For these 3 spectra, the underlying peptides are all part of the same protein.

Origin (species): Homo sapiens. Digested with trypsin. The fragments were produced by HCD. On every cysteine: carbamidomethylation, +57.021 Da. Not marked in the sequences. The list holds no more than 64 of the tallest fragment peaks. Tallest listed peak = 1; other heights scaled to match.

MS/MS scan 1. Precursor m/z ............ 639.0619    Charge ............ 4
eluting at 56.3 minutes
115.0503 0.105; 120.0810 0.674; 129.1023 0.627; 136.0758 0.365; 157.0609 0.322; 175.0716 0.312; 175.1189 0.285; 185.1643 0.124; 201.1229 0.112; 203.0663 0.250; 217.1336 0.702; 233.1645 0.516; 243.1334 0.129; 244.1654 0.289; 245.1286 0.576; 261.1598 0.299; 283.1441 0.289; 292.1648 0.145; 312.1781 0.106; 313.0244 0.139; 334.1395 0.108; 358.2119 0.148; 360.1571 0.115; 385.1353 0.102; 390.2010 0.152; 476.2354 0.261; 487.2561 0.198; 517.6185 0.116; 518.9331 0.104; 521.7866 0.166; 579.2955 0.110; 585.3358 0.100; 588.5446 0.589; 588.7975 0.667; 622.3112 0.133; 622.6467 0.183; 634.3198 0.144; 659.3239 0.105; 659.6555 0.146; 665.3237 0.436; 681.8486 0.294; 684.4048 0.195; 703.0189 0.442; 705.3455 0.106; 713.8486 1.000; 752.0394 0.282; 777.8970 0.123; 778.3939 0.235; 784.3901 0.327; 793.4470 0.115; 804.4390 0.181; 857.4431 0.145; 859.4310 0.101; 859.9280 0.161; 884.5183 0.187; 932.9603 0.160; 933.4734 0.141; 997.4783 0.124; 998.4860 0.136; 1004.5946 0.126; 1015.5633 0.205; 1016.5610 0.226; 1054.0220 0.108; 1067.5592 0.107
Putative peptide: SDPFLEFYKPGDDGKWM[+15.9949]LVHR [almost certain, 99%]
Identified fragments:
120.0810  imm(F)
136.0758  imm(Y)
175.0716  a2
175.1189  y1
203.0663  b2
312.1781  y2
358.2119  int PFL
360.1571  int DPF
385.1353  int PGDD
390.2010  int FLE
476.2354  y12+++
487.2561  int PFLE
518.9331  y13+++
521.7866  y8++
579.2955  y9++
588.5446  y19++++
588.7975  y19++++ isotope
622.3112  y15+++
622.6467  y15+++ isotope
634.3198  int PFLEF
665.3237  y11++
681.8486  y12-CH4SO++
703.0189  y17+++
713.8486  y12++
752.0394  y18+++
777.8970  y13++
784.3901  y19+++
793.4470  y6-CH4SO
857.4431  y6
859.4310  y14++
859.9280  y14++ isotope
932.9603  y15++
997.4783  y16++
1054.0220  y17++

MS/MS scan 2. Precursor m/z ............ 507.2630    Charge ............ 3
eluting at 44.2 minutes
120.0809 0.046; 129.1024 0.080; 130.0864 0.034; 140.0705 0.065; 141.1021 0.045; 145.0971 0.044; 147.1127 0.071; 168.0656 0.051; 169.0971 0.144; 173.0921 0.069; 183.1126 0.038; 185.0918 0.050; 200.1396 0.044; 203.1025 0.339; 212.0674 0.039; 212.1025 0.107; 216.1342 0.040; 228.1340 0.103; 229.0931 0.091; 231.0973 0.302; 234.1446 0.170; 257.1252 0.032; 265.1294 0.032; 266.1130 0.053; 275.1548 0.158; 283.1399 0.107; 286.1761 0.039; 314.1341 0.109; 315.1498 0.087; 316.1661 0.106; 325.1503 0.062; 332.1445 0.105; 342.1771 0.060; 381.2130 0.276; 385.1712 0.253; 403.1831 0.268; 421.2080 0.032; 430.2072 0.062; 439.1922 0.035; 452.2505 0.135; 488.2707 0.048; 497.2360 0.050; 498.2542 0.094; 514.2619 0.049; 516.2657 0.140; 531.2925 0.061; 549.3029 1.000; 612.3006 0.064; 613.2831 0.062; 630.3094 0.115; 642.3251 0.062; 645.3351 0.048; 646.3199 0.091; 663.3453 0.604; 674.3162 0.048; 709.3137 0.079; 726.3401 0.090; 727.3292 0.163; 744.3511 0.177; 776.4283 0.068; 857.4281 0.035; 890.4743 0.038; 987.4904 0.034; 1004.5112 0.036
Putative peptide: TETAINNLNPAFSK [almost certain, 99%]
Identified fragments:
120.0809  imm(F)
129.1024  y1-H2O
130.0864  y1-NH3
141.1021  int PA-CO
145.0971  int TA-CO
147.1127  y1
169.0971  int PA
173.0921  int TA
200.1396  int IN-CO
203.1025  a2
212.1025  int NP
216.1342  y2-H2O
228.1340  int IN
229.0931  int NN
231.0973  b2
234.1446  y2
275.1548  y5++
283.1399  int NPA
286.1761  int TAI
314.1341  b3-H2O
316.1661  int PAF
332.1445  b3
342.1771  int INN
381.2130  y3
385.1712  b4-H2O
403.1831  b4
430.2072  int NPAF
452.2505  y4
488.2707  a5
498.2542  b5-H2O
516.2657  b5
531.2925  y5-H2O
549.3029  y5
612.3006  b6-H2O
613.2831  b6-NH3
630.3094  b6
646.3199  y6-NH3
663.3453  y6
726.3401  b7-H2O
727.3292  b7-NH3
744.3511  b7
776.4283  y7
857.4281  b8
890.4743  y8
987.4904  y9-NH3
1004.5112  y9

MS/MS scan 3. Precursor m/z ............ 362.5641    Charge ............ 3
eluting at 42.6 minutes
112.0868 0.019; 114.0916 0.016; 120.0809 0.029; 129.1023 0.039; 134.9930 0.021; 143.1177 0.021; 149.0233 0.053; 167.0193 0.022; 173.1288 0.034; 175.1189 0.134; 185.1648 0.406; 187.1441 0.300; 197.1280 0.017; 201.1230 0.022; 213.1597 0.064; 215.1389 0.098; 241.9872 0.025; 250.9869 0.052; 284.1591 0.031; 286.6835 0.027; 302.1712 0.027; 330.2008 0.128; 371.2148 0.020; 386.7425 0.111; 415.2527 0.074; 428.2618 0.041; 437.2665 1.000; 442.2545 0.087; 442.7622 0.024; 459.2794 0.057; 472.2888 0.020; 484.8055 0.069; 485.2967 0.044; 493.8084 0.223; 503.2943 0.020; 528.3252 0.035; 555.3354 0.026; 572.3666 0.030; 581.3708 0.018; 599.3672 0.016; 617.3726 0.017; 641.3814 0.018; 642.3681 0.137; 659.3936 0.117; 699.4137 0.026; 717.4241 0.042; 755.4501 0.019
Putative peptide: VITLSLAGRR [almost certain, 99%]
Identified fragments:
112.0868  imm(R-NH3)
173.1288  int LS-CO
175.1189  y1
185.1648  a2
187.1441  int IT-CO
197.1280  int IT-H2O
201.1230  int LS
213.1597  b2
215.1389  int IT
284.1591  int TLS-H2O
286.6835  y5++
302.1712  int TLS
330.2008  y6++
371.2148  y3-NH3
386.7425  y7++
415.2527  int ITLS
428.2618  y8-H2O++
437.2665  y8++
442.2545  y4-NH3
459.2794  y4
484.8055  y9-H2O++
485.2967  y9-NH3++
493.8084  y9++
555.3354  y5-NH3
572.3666  y5
641.3814  y6-H2O
642.3681  y6-NH3
659.3936  y6
755.4501  y7-NH3

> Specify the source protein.
Copine-2 (CPNE2, Q96FN4).

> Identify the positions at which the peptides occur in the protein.
TETAINNLNPAFSK (64-77), VITLSLAGRR (156-165), SDPFLEFYKPGDDGKWMLVHR (175-195).

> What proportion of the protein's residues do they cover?
Coverage by residue: 45 of 548 (8%).